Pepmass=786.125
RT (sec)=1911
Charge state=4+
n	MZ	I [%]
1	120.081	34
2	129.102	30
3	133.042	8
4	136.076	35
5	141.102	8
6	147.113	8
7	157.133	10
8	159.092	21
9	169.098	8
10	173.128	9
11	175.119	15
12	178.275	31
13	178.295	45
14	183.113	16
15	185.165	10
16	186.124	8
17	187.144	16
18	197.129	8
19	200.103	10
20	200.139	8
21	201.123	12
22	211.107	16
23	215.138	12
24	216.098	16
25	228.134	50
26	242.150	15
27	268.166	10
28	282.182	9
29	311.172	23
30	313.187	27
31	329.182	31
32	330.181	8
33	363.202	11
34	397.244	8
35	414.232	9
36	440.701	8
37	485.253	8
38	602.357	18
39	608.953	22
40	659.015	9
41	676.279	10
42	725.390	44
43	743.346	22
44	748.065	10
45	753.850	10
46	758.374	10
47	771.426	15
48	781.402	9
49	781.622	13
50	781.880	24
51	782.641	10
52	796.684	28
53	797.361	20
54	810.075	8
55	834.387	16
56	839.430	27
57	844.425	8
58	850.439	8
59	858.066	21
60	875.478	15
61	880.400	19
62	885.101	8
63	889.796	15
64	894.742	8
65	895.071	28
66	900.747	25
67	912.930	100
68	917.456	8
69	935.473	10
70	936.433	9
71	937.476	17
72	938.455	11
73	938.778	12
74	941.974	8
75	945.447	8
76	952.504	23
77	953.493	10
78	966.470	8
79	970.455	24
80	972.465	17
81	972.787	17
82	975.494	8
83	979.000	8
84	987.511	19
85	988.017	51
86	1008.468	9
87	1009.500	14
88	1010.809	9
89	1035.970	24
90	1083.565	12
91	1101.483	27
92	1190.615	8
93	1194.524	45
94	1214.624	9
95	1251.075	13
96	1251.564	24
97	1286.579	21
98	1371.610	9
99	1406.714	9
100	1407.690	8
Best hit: INTLQAIWMMDPKDISEFQHEEFYR - 99%
Modifications: none
Elemental formula: C142H209N35O42S2
Share of listed intensity explained: 51%
Bond coverage: 16 of 24
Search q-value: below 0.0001
From protein: Heat shock protein 75 kDa, mitochondrial (Trap1, Q9CQN1)
Location: 294-318
Residues the ladder does not order: I1-N2, P12-I15, S16-F18, F23-Y24
Assignments: {"120.081": "F immonium", "136.076": "Y immonium", "159.092": "W immonium", "173.128": "internal IS-CO", "175.119": "y1", "183.113": "internal IS-H2O", "187.144": "internal TL-CO", "197.129": "internal TL-H2O", "200.103": "internal QA", "200.139": "a2", "201.123": "internal IS", "211.107": "b2-NH3", "215.138": "internal TL", "216.098": "internal NT", "228.134": "b2", "242.150": "internal LQ", "311.172": "b3-H2O", "313.187": "internal LQA", "329.182": "b3", "440.701": "y6 2+", "485.253": "y3", "608.953": "y14 3+", "743.346": "y5", "781.622": "precursor-H2O 4+", "781.880": "precursor-NH3 4+", "796.684": "y18 3+", "834.387": "y19 3+", "858.066": "y20 3+", "880.400": "y6", "900.747": "y21 3+", "912.930": "y14 2+", "938.455": "y22 3+", "970.455": "y15 2+", "1008.468": "y7", "1035.970": "y16 2+", "1101.483": "y17 2+", "1194.524": "y18 2+", "1251.075": "y19 2+", "1286.579": "y20 2+", "1371.610": "y10"}

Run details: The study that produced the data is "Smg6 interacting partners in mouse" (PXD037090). Sampled organism(s): Mus musculus. Experimental condition: material: chromatoid body from testis; genotype: Smg6 germ-cell conditional knockout (Ngn3-Cre); extract: DDX4 immunoprecipitation (chromatoid body isolation). Digestion protease: trypsin. Spectra were acquired by HCD fragmentation; the instrument was LTQ Orbitrap Elite.